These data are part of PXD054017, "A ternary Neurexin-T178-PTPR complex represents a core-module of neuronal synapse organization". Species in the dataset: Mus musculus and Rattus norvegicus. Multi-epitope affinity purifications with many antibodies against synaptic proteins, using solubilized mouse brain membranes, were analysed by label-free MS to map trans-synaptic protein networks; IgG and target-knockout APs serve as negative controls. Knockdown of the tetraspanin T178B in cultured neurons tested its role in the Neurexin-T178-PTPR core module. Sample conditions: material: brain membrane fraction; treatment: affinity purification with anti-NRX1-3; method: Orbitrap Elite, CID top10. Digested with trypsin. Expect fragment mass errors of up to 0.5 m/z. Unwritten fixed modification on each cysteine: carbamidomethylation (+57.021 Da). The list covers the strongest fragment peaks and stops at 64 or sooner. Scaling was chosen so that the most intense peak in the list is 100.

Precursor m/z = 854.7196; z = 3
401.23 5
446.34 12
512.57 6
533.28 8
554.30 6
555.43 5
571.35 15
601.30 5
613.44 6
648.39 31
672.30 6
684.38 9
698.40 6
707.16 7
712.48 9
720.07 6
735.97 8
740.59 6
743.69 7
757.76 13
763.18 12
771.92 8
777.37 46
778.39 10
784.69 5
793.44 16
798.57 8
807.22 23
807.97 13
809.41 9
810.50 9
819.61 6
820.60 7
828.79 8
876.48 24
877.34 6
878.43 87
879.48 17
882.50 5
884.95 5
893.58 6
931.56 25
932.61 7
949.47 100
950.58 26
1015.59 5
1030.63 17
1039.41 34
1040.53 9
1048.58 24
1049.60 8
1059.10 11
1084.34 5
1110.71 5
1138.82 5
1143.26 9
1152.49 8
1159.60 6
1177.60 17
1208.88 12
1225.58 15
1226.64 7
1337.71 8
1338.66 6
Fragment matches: 446.34 y4 | 533.28 y5 | 601.30 b5 | 613.44 b10(2+) | 648.39 y6 | 672.30 b6 | 684.38 b11-18(2+) | 757.76 b12(2+) | 777.37 y7 | 778.39 y7+i | 807.22 b13(2+) | 876.48 b8 | 877.34 b8+i | 878.43 y8 | 879.48 y8+i | 893.58 b15(2+) | 931.56 y9-18 | 932.61 y9-18+i | 949.47 y9 | 950.58 y9+i | 1015.59 b17(2+) | 1039.41 b9 or y18(2+) | 1048.58 y10 | 1049.60 y10+i | 1059.10 b18(2+) | 1159.60 y11-18 | 1177.60 y11 | 1208.88 b21(2+) | 1225.58 b10 | 1226.64 b10+i | 1337.71 y12 | 1338.66 y12+i
Top hit: AEREDAGFYWCEVATEDSSVLK [0.99]
Elemental formula: C111H164N28O40S
Calculated monoisotopic mass: 2561.1380 Da
Precursor mass error: -0.4 ppm
Source protein: High affinity immunoglobulin gamma Fc receptor I (Fcgr1, P26151)
Organism: Mus musculus
Precursor neutral mass: 2561.137 Da
Order not shown by the fragments: A1-D5, G7-F8, Y9-W10, S19-L21